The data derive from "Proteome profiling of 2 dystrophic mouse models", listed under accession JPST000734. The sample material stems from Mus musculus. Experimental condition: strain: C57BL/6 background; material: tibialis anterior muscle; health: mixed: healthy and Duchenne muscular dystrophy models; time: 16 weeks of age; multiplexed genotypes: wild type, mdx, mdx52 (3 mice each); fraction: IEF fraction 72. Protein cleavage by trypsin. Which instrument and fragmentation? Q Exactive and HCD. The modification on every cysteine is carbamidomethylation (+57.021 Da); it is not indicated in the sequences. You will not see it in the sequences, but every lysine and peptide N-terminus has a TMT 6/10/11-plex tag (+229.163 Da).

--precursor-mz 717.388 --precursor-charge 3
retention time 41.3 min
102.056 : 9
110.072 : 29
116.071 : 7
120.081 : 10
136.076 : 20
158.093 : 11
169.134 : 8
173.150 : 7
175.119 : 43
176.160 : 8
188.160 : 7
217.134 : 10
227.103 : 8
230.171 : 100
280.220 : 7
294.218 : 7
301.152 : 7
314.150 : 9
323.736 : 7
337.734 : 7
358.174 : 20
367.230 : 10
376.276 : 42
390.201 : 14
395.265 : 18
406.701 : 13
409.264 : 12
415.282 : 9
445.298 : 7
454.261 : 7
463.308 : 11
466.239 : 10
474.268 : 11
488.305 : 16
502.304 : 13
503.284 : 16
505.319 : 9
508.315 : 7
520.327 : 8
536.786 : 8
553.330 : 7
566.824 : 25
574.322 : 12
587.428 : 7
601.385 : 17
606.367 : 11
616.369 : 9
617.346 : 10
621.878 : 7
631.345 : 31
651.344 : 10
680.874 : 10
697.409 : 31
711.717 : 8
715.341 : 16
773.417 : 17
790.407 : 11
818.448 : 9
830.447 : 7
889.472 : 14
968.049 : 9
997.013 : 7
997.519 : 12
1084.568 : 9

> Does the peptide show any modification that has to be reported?
Yes, the following: methylation on E3.

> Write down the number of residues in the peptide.
The peptide has 14 residues.

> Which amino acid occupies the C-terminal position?
R = arginine.

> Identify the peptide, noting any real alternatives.
  KSE(+14.02)WEEVTNTAVER, 90%

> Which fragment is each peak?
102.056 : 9 [imm E]
110.072 : 29 [none]
116.071 : 7 [none]
120.081 : 10 [none]
136.076 : 20 [none]
158.093 : 11 [y1-NH3]
169.134 : 8 [none]
173.150 : 7 [none]
175.119 : 43 [y1]
176.160 : 8 [none]
188.160 : 7 [none]
217.134 : 10 [none]
227.103 : 8 [none]
230.171 : 100 [cleaved tag]
280.220 : 7 [none]
294.218 : 7 [b1++]
301.152 : 7 [none]
314.150 : 9 [none]
323.736 : 7 [none]
337.734 : 7 [b2++]
358.174 : 20 [none]
367.230 : 10 [none]
376.276 : 42 [none]
390.201 : 14 [none]
395.265 : 18 [none]
406.701 : 13 [none]
409.264 : 12 [b3++]
415.282 : 9 [none]
445.298 : 7 [none]
454.261 : 7 [none]
463.308 : 11 [none]
466.239 : 10 [none]
474.268 : 11 [y4]
488.305 : 16 [none]
502.304 : 13 [b4++]
503.284 : 16 [none]
505.319 : 9 [none]
508.315 : 7 [none]
520.327 : 8 [none]
536.786 : 8 [none]
553.330 : 7 [none]
566.824 : 25 [b5++]
574.322 : 12 [none]
587.428 : 7 [b1]
601.385 : 17 [none]
606.367 : 11 [none]
616.369 : 9 [none]
617.346 : 10 [none]
621.878 : 7 [none]
631.345 : 31 [b6++]
651.344 : 10 [none]
680.874 : 10 [b7++]
697.409 : 31 [none]
711.717 : 8 [precursor-NH3+++]
715.341 : 16 [none]
773.417 : 17 [none]
790.407 : 11 [y7]
818.448 : 9 [none]
830.447 : 7 [none]
889.472 : 14 [y8]
968.049 : 9 [none]
997.013 : 7 [none]
997.519 : 12 [none]
1084.568 : 9 [none]

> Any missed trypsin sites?
1 in total, after K1.